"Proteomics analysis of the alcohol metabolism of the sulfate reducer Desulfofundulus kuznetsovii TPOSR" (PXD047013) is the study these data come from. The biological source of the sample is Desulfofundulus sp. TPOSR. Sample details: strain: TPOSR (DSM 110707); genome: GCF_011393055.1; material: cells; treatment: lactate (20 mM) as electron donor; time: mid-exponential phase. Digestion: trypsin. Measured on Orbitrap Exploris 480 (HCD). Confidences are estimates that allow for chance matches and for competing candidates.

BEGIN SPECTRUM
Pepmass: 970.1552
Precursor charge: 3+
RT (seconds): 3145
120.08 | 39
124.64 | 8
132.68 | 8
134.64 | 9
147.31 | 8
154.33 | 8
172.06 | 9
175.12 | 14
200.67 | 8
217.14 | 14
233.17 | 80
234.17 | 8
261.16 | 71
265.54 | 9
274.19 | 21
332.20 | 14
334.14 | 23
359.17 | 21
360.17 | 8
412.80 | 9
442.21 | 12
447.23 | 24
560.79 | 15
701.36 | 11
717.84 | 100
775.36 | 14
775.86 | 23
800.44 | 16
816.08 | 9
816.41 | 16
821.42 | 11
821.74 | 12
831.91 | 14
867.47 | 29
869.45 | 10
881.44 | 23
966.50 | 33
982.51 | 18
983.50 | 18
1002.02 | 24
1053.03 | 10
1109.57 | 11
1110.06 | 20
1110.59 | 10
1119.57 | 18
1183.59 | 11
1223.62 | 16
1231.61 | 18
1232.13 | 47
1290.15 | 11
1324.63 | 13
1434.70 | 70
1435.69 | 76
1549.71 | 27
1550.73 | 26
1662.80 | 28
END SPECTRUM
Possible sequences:
* IFADPFNTAGLVIDPSMHDGFLFEVR (confidence 0.50)
* IFADPFNTAGLVIDPSMHDGFIFEVR (confidence 0.50)
Observed mass: 2907.444 Da
Peak annotations, assuming the first: y1 +R = 175.12; y2 +V = 274.19; y7 = 867.47; y8 +D = 982.51; y9 +H = 1119.57; y12 +PSM = 1434.70; y12^2 = 717.84; y13 +D = 1549.71; y13^2 = 775.36; y14 +I = 1662.80; y14^2 = 831.91; y15^2 +V = 881.44; y17^2 +GL = 966.50; y18^2 +A = 1002.02; y20^2 +NT = 1109.57; y22^2 +PF = 1231.61; y24^2 +AD = 1324.63; b2 +IF = 261.16; b3 +A = 332.20; b4 +D = 447.23; a2 = 233.17; FAD internal = 334.14; PFN internal = 359.17; immonium F = 120.08; y13^2 isotope = 775.86; y12 isotope = 1435.69